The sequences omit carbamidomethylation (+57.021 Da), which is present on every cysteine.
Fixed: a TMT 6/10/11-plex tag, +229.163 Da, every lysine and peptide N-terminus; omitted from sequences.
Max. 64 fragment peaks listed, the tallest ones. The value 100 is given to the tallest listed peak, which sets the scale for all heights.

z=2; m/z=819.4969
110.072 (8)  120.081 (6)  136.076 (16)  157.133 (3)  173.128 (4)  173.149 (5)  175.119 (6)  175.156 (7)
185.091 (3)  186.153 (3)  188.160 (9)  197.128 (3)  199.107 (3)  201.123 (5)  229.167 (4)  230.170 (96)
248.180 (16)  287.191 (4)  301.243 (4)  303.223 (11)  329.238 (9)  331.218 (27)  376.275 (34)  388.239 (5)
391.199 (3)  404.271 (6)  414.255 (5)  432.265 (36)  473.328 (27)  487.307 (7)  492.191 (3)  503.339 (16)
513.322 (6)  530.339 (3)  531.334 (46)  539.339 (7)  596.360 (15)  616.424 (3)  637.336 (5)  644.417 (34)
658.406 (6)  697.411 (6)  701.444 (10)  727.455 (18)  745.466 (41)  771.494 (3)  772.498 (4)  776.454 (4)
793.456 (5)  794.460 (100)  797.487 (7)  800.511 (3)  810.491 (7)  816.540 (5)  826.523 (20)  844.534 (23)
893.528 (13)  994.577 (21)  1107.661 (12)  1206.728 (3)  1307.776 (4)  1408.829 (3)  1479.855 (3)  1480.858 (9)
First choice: TTVITVPTGYK
Chance of being right: 99%
Runners-up: n/a
Molecular formula: C70[13C]8H130N14[15N]2O21; Calculated monoisotopic mass: 1636.9806 Da; Matched intensity: 77%; Bonds covered: 10 of 10; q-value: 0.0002; Protein match: Complement C1r subcomponent (C1R, A0A3Q1MGP1); Measured neutral mass: 1636.979 Da
Fragment ions: 136.076 is Imm-Y, 173.128 is TV-CO internal, 197.128 is VP internal, 199.107 is PT internal, 201.123 is TV internal, 230.170 is cleaved tag, 303.223 is a1, 331.218 is b1, 376.275 is y1, 404.271 is a2, 414.255 is b2-H2O, 432.265 is b2, 503.339 is a3, 513.322 is b3-H2O, 531.334 is b3, 539.339 is y2, 596.360 is y3, 616.424 is a4, 644.417 is b4, 697.411 is y4, 727.455 is b5-H2O, 745.466 is b5, 776.454 is y5-H2O, 794.460 is y5, 810.491 is p-H2O^2, 816.540 is a6, 826.523 is b6-H2O, 844.534 is b6, 893.528 is y6, 994.577 is y7, 1107.661 is y8, 1206.728 is y9, 1307.776 is y10

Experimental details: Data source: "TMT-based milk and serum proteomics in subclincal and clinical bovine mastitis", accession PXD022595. Taxonomy: Bos taurus. Recorded for this sample: material: serum. The digest was prepared with trypsin. Recorded on Q Exactive.